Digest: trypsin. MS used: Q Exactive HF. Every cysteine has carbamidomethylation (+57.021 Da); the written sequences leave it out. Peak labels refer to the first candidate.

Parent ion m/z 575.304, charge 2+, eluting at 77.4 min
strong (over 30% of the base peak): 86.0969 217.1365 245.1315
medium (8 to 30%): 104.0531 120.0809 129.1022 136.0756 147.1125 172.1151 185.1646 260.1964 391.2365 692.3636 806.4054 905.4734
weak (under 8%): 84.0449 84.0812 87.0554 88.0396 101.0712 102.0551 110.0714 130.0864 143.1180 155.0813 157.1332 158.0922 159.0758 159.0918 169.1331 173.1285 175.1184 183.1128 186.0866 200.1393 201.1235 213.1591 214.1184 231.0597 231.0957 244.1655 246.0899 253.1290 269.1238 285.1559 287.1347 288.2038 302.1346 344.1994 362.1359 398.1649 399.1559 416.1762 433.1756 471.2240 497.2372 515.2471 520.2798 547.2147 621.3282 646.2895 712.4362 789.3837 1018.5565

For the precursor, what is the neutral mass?
1148.593 Da, from (m/z − 1.00728) × 2.

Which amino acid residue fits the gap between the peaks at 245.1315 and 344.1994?
gap=99.0679; residue=valine (V); residue mass=99.0684

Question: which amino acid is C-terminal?
Lysine [K].

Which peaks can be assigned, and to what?
84.0449 immonium E-18, 84.0812 immonium K-17, 86.0969 immonium L/I, 87.0554 immonium N, 102.0551 immonium E, 104.0531 immonium M, 129.1022 y1-18, 130.0864 y1-17, 147.1125 y1, 158.0922 int(NA-28), 185.1646 int(LV-28), 186.0866 int(NA), 213.1591 int(LV), 214.1184 int(VN), 217.1365 a2, 231.0957 int(TE), 245.1315 b2, 260.1964 y2, 269.1238 int(NAT-18), 285.1559 int(VNA), 287.1347 int(NAT), 302.1346 int(ATE), 344.1994 b3, 362.1359 int(TEM), 391.2365 y3, 416.1762 int(NATE), 433.1756 int(ATEM), 520.2798 y4, 621.3282 y5, 692.3636 y6, 789.3837 y7-17, 806.4054 y7, 905.4734 y8, 1018.5565 y9

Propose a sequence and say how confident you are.
MLVNATEMLK [high]